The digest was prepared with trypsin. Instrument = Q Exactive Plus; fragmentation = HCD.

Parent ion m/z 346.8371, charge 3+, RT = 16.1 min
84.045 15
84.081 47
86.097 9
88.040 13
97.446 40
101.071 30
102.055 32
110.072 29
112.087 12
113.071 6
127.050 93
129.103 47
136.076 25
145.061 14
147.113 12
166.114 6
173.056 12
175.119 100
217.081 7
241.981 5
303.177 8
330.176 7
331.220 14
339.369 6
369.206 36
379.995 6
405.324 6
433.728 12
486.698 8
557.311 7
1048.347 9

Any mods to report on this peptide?
None.

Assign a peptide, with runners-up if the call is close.
GDEYKDRR
Probability correct: 95%
Next best: none

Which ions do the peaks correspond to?
immonium E-H2O (84.05), immonium K-NH3 (84.08), immonium D (88.04), immonium E (102.06), immonium R-NH3 (112.09), immonium Y (136.08), a2 (145.06), y2^2+ (166.11), b2 (173.06), y1 (175.12), y2 (331.22), y5^2+ (369.21), y6^2+ (433.73), y4-NH3 (557.31)

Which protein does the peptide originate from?
Synaptic vesicle glycoprotein 2C (Sv2c, Q69ZS6), residues 114 to 121.

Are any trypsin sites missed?
Uncut after K5 and R7; total 2.